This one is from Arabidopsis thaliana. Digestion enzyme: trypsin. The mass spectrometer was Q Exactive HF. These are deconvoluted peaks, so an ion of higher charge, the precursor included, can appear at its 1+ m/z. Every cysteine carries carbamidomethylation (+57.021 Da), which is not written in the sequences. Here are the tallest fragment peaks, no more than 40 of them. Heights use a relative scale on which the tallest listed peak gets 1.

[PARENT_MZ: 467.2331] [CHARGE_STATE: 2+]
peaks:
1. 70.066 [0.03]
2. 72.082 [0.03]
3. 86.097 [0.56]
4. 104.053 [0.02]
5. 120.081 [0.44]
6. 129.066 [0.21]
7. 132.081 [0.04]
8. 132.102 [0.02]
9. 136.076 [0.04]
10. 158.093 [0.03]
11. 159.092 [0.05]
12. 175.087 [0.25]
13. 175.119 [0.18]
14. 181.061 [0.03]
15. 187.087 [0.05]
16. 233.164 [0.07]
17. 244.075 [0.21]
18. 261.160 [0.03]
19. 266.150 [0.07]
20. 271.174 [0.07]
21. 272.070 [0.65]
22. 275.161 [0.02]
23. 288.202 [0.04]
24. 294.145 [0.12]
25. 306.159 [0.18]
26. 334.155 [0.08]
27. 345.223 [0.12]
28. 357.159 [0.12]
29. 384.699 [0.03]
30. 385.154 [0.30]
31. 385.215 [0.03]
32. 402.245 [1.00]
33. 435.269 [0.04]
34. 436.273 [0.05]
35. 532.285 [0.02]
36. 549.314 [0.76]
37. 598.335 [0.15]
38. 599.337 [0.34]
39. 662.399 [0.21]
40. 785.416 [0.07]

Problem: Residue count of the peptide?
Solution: 8 residues.

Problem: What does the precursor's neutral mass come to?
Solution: 932.452 Da [(m/z − 1.00728) × 2].

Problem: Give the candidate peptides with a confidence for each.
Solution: [Gln->pyro-Glu]-QCLFGGLR (secure, 99%)

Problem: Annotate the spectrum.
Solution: 402.245 [y(4)] | 549.314 [y(5)] | 272.070 [b(2)] | 86.097 [immonium L/I] | 120.081 [immonium F] | 385.154 [b(3)] | 662.399 [y(6)] | 244.075 [a(2)] | 175.119 [y(1)] | 345.223 [y(3)] | 357.159 [a(3)] | 271.174 [y(2)-NH3] | 233.164 [int. LF-CO] | 288.202 [y(2)] | 385.215 [y(4)-NH3] | 158.093 [y(1)-NH3] | 261.160 [int. LF] | 275.161 [y(5) 2+] | 532.285 [y(5)-NH3]

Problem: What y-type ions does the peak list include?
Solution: y1, y2, y3, y4, y5 and y6.

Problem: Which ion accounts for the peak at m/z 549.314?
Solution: The signal at m/z 549.314 corresponds to y(5), namely the last 5 residues (FGGLR), charge 1+.

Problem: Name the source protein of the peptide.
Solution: Mitochondrial uncoupling protein 1 (PUMP1, O81845), residues 85 to 92.

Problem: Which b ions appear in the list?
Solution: b2 and b3.